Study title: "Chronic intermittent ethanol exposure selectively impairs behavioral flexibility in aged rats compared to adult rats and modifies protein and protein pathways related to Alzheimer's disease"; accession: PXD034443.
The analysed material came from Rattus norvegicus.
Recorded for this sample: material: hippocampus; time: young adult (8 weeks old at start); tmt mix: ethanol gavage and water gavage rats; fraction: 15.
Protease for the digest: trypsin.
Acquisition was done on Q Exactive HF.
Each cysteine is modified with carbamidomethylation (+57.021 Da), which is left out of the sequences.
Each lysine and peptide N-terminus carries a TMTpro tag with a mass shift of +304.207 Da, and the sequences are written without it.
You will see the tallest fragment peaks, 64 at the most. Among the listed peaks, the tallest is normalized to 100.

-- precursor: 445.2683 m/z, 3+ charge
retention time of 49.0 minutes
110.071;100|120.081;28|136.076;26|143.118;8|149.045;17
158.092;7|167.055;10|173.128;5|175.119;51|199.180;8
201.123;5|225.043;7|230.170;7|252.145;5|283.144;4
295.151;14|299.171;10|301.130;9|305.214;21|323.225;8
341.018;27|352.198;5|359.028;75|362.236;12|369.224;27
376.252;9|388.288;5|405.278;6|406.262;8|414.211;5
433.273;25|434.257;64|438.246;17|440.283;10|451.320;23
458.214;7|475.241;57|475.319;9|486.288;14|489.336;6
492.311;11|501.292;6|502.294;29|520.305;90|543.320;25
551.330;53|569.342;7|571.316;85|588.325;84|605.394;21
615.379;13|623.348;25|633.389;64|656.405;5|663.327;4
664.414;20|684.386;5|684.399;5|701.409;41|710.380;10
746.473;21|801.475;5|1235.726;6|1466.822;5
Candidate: GASLLLYHR (99%)
Theoretical neutral mass: 1332.7839 Da
Explained intensity: 52%
Bond coverage: 7 of 8
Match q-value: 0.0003
Precursor neutral mass: 1332.783 Da
Residues the ladder does not order: Y7-H8
Marked peaks:
110.071;100 [Imm-H]|120.081;28 [?]|136.076;26 [Imm-Y]|143.118;8 [?]|149.045;17 [?]
158.092;7 [y1-17]|167.055;10 [?]|173.128;5 [int SL-28]|175.119;51 [y1]|199.180;8 [?]
201.123;5 [int SL]|225.043;7 [?]|230.170;7 [?]|252.145;5 [?]|283.144;4 [?]
295.151;14 [y2-17]|299.171;10 [?]|301.130;9 [int YH]|305.214;21 [intact tag]|323.225;8 [?]
341.018;27 [?]|352.198;5 [?]|359.028;75 [?]|362.236;12 [b1]|369.224;27 [?]
376.252;9 [?]|388.288;5 [?]|405.278;6 [a2]|406.262;8 [?]|414.211;5 [int LYH]
433.273;25 [b2]|434.257;64 [?]|438.246;17 [?]|440.283;10 [?]|451.320;23 [?]
458.214;7 [y3-17]|475.241;57 [y3]|475.319;9 [?]|486.288;14 [?]|489.336;6 [?]
492.311;11 [a3]|501.292;6 [?]|502.294;29 [b3-18]|520.305;90 [b3]|543.320;25 [?]
551.330;53 [?]|569.342;7 [?]|571.316;85 [?]|588.325;84 [y4]|605.394;21 [a4]
615.379;13 [b4-18]|623.348;25 [?]|633.389;64 [b4]|656.405;5 [?]|663.327;4 [?]
664.414;20 [?]|684.386;5 [y5-17]|684.399;5 [?]|701.409;41 [y5]|710.380;10 [?]
746.473;21 [b5]|801.475;5 [?]|1235.726;6 [?]|1466.822;5 [?]